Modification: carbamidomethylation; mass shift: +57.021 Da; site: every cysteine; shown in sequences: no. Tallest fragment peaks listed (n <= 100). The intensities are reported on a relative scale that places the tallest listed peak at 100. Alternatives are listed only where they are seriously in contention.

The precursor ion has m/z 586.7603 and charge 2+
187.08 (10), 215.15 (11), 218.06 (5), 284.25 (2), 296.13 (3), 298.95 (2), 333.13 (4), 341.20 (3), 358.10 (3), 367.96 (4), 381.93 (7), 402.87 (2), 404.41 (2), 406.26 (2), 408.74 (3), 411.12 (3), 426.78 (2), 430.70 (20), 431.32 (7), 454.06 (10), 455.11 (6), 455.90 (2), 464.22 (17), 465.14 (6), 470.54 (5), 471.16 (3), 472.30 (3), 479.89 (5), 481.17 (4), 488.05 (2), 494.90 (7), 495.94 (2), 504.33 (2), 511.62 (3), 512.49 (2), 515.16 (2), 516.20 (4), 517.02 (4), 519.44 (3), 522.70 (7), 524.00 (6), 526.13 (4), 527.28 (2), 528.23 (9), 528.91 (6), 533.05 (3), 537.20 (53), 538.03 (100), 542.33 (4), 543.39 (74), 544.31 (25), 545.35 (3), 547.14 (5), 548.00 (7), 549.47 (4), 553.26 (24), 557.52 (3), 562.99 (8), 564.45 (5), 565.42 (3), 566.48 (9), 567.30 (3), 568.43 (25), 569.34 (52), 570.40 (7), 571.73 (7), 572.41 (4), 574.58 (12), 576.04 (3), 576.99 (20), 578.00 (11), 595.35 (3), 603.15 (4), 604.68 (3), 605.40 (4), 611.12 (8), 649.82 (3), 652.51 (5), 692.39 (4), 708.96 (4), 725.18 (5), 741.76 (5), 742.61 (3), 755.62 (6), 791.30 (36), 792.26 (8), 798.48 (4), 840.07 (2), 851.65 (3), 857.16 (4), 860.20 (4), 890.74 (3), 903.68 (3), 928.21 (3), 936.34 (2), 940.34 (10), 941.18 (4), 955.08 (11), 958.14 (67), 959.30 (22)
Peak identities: {"187.08": "a2+", "215.15": "b2+", "218.06": "y2+", "333.13": "y3+", "381.93": "b3+", "430.70": "y8-H3PO4++", "464.22": "y4+", "465.14": "y4+ isotope", "538.03": "precursor-H3PO4++", "611.12": "b6-H3PO4+", "791.30": "y7+", "792.26": "y7+ isotope", "857.16": "b8-H3PO4+", "860.20": "y8-H3PO4+", "928.21": "b9-H3PO4+", "940.34": "y8-H2O+", "955.08": "b8+", "958.14": "y8+", "959.30": "y8+ isotope"}
Likeliest peptide: TIS[+79.9663]PMVMDAK (confidence 0.98)
Precursor mass error: +3.6 ppm
Intensity explained: 38%
Bond coverage: 5 of 9
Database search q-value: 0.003
Protein match: Vinculin (Vcl, Q64727)
Protein positions: 793-802
Observed mass: 1171.506 Da
Order taken from the database: T1-I2, P4-V6, A9-K10

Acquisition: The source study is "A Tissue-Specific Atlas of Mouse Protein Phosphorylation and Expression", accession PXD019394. The sample was obtained from Mus musculus. Experimental condition: run type: fraction series; material: testis; extract: phosphopeptides, SCX-IMAC enrichment; fraction: 4. Protease: trypsin. These are CID spectra acquired on LTQ Orbitrap. Fragment tolerance: 0.5 m/z.